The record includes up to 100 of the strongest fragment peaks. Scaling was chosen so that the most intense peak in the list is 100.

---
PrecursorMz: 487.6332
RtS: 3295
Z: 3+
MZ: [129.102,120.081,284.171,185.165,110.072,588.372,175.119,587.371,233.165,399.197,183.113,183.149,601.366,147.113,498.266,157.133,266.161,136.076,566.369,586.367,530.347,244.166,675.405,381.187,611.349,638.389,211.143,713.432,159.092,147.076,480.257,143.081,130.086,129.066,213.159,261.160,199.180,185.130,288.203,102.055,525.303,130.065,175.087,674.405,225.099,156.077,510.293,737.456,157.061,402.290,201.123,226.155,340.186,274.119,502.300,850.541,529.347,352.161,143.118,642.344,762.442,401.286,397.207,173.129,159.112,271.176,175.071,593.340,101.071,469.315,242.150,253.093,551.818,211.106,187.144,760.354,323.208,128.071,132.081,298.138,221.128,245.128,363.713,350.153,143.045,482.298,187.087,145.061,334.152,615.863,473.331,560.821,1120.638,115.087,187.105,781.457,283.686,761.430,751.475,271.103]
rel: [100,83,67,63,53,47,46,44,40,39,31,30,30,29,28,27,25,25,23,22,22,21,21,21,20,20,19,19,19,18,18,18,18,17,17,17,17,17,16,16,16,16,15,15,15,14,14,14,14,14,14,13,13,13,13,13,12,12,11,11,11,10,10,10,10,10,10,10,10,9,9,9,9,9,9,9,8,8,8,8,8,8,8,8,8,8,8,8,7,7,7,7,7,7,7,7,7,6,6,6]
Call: VIKPLEGLLVN[Deamidated]HK
Chance of being right: 0.99
Monoisotopic mass: 1459.8763 Da | Precursor error: +1.0 ppm | Matched intensity: 35% | Backbone bonds with an ion: 9 of 12 | Precursor neutral mass: 1459.878 Da | Order not fixed by the main ion series: V1-I2, P4-E6
Peak identities:
  147.113 y1
  284.171 y2
  399.197 y3
  498.266 y4
  611.349 y5
  781.457 y7
  1120.638 y10
  560.821 y10(2+)
  213.159 b2
  737.456 b7
  850.541 b8
  129.102 y1-18
  130.086 y1-17
  266.161 y2-18
  381.187 y3-18
  480.257 y4-18
  551.818 y10-18(2+)
  615.863 y11-18(2+)
  211.143 b4-17(2+)
  185.165 a2
  340.186 int(PLE)
  352.161 int(VN[Deamidated]H)
  397.207 int(PLEG)
  510.293 int(PLEGL)
  102.055 imm E
  110.072 imm H

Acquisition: Derived from Drosophila melanogaster. Cleavage enzyme: trypsin. Spectra were recorded on Q Exactive using HCD fragmentation.